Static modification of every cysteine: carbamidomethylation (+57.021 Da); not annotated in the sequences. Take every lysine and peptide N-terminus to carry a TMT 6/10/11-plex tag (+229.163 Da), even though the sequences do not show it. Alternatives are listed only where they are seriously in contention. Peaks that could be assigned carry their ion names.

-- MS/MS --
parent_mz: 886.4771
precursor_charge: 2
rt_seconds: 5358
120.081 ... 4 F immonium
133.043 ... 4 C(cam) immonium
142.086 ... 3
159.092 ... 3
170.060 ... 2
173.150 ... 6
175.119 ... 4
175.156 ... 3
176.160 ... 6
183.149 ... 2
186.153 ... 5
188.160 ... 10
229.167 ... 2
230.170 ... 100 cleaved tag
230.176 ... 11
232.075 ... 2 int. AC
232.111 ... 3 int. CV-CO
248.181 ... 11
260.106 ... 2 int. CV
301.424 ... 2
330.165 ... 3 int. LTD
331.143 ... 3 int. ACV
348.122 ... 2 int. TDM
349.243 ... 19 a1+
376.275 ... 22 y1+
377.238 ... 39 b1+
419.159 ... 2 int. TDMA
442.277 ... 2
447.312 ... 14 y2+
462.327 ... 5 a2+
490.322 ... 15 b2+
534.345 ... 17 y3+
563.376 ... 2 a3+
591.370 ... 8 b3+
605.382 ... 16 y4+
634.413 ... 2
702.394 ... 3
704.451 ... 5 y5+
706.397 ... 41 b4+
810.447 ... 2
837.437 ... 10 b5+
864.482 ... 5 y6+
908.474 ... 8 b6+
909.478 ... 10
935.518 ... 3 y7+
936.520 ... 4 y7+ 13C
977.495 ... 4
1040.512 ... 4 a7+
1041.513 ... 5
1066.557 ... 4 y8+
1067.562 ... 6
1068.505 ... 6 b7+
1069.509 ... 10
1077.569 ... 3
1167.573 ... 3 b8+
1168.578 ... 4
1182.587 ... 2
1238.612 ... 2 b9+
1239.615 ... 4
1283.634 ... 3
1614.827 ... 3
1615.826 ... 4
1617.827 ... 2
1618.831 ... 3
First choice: FLTDMACVASAK
Posterior probability: 99%
Runners-up: none
Modifications: only the fixed ones
Elemental formula: C72[13C]8H132N16[15N]2O22S2
Monoisotopic mass: 1770.9414 Da
Protein match: FERM and PDZ domain-containing protein 4 (Frmpd4, A2AFR3)
Protein positions: 1148-1159
Order not shown by the fragments: none

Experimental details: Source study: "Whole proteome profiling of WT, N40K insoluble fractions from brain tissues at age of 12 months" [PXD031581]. Biological source: Mus musculus. Conditions of this sample: run type: fraction series; material: hippocampus; time: 12 months of age; extract: RIPA-insoluble fraction (8 M urea, 2% SDS); tmt mix: wild type and N40K transgenic; fraction: 30. Protease used: trypsin. The measurements used Q Exactive HF as the mass spectrometer and HCD for fragmentation.